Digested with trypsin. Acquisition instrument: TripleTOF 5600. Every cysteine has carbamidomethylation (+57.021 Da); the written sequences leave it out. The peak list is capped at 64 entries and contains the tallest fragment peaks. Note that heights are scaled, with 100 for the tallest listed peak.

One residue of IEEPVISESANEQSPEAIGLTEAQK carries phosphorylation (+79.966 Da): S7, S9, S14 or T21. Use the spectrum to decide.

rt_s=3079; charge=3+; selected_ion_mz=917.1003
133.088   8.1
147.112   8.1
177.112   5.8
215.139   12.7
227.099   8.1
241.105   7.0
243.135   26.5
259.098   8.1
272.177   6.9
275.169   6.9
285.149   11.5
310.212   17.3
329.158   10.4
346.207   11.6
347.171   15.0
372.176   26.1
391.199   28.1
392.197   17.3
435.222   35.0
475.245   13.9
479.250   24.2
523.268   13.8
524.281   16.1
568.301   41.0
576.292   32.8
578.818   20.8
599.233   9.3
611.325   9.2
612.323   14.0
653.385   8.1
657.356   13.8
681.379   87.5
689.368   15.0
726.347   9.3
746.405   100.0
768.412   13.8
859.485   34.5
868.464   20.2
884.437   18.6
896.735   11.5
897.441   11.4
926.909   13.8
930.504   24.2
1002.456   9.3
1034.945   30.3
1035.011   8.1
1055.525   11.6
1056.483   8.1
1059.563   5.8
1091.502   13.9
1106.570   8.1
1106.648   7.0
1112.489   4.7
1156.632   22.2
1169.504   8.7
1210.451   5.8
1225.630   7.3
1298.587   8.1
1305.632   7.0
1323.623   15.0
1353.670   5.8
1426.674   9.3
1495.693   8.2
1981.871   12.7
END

There is a fit between y13^2 at 726.347, b10 at 1055.525 and y12 at 1323.623 and S14, and none between y13^2 at 726.347, b10 at 1055.525 and y12 at 1323.623 and S9. The site that agrees with b7 at 768.412, y17^2 at 926.909 and y12 at 1323.623 is S14 and not S7. For y5 at 576.292, y7 at 746.405 and y8 at 859.485, S14 gives a match and placement on T21 gives none. It sits on S14: IEEPVISESANEQS[Phospho]PEAIGLTEAQK.

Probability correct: 0.99
Ions assigned: 147.112 (y1), 215.139 (a2), 243.135 (b2), 275.169 (y2), 310.212 (internal PVI), 346.207 (y3), 372.176 (b3), 475.245 (y4), 568.301 (b5), 576.292 (y5), 578.818 (y11^2), 653.385 (a6), 681.379 (b6), 726.347 (y13^2), 746.405 (y7), 768.412 (b7), 859.485 (y8), 884.437 (precursor-98^3), 897.441 (b8), 926.909 (y17^2), 1034.945 (y19^2), 1055.525 (b10), 1059.563 (y10), 1091.502 (y20^2), 1156.632 (y11), 1225.630 (y12-98), 1298.587 (b12), 1305.632 (y12-18), 1323.623 (y12), 1426.674 (b13), 1495.693 (b14-98), 1981.871 (y18)